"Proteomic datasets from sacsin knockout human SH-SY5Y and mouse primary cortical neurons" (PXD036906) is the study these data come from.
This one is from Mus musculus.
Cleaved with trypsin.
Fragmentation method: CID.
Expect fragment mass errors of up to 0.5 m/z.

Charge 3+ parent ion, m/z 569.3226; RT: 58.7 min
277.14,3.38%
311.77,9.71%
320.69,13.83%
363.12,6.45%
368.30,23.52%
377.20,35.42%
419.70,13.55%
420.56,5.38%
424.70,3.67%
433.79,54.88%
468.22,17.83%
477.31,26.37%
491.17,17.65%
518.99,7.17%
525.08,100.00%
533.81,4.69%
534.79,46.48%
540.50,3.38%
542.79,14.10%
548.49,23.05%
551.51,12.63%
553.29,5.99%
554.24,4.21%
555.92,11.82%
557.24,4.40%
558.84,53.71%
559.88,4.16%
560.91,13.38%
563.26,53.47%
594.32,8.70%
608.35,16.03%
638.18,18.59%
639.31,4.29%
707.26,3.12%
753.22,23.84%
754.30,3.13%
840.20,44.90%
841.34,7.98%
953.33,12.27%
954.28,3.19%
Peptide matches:
1. [+229.1629]-SVHSLISDFK[+229.1629]D: 99%
Modifications: a TMT 6/10/11-plex tag on the N-terminus and a TMT 6/10/11-plex tag on K10
Calculated monoisotopic mass: 1704.9452 Da
Precursor error: +0.4 ppm
Cleavages seen: 7 of 10
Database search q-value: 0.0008
From protein: Syntaxin-binding protein 1 (Stxbp1, O08599)
Protein's organism: Mus musculus
Specificity: one end was not made by the enzyme
Order taken from the database: S1-H3, K10-D11
Ions assigned:
491.17  y2+
638.18  y3+
753.22  y4+
840.20  y5+
533.81  y7++
553.29  b3+
277.14  b3++
320.69  b4++
377.20  b5++
433.79  b6++
534.79  b8++
608.35  b9++
368.30  b5-H2O++
468.22  b7-H2O++ or y6-H2O++
477.31  b7++ or y6++
525.08  a3+ or b10+++
953.33  y6+ or b7+
563.26  p-H2O+++
639.31  y3+ 13C
754.30  y4+ 13C
841.34  y5+ 13C